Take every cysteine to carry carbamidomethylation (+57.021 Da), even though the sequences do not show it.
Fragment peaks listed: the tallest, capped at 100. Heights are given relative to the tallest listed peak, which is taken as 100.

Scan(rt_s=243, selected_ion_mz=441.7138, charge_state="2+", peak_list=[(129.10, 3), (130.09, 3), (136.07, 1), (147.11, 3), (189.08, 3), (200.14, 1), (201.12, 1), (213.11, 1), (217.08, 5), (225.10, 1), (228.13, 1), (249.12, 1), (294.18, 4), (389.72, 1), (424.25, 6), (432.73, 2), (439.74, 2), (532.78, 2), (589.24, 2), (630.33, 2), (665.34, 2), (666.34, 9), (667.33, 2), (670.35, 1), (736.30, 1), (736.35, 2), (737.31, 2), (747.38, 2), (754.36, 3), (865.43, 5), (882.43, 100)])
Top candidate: SEDKEFK
Conf.: 0.70
Close rivals: n/a
Fragment annotation:
  666.34 y5
  217.08 b2
  294.18 y2
  129.10 y1-H2O
  189.08 a2
  130.09 y1-NH3
  147.11 y1
  589.24 b5
  736.30 b6

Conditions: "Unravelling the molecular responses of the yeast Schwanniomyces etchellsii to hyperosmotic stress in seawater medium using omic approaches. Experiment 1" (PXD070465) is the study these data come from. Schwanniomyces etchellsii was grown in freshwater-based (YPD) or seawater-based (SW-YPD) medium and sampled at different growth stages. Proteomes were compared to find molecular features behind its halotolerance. Conditions of this sample: organism: Schwanniomyces etchellsii; strain: CECT 11406; material: yeast cells. The digest was prepared with trypsin. Source instrument: TripleTOF 6600+.